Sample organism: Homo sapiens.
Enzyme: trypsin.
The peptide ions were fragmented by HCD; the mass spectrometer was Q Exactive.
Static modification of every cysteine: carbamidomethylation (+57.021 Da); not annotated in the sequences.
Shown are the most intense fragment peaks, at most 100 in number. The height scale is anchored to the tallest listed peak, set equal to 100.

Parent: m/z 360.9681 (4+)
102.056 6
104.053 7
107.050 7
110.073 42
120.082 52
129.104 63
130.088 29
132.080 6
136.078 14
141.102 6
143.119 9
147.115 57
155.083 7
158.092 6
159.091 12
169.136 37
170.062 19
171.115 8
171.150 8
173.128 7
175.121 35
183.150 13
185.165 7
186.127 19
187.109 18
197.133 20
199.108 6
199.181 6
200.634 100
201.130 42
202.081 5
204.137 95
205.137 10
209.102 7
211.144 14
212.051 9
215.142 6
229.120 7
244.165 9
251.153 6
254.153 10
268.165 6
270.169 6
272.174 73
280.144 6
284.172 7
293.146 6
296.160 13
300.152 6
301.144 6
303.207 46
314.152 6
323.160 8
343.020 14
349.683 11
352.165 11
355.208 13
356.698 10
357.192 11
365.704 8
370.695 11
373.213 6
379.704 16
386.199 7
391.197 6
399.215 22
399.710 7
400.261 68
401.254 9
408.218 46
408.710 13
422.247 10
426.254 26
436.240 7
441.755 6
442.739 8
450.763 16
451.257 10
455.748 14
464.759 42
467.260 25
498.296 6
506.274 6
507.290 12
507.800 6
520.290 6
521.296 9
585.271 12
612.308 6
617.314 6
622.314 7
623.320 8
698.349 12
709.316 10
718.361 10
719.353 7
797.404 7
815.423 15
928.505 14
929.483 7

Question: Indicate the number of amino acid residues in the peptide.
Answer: The peptide has 14 residues.

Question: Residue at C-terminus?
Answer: That is lysine (K).

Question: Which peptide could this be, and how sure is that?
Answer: LPTAHHTLGLPVGK
Probability correct: 99%

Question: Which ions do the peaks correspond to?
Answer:
- 147.115: y1
- 204.137: y2
- 303.207: y3
- 400.261: y4
- 200.634: y4^2
- 211.144: b2
- 520.290: b5
- 379.704: b7^2
- 436.240: b8^2
- 928.505: b9
- 464.759: b9^2
- 521.296: b10^2
- 129.104: y1-18
- 130.088: y1-17
- 186.127: y2-18
- 187.109: y2-17
- 370.695: b7-18^2
- 455.748: b9-18^2
- 183.150: a2
- 254.153: internal-PVG
- 110.073: imm. H

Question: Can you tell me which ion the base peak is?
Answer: At m/z 200.634 the ion is y4^2, which denotes the last 4 residues (PVGK), charge 2+.

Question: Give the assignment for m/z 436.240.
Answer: Identity of m/z 436.240: b8^2 - the first 8 residues (LPTAHHTL), charge 2+.

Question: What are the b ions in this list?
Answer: b2, b5, b7, b8, b9 and b10.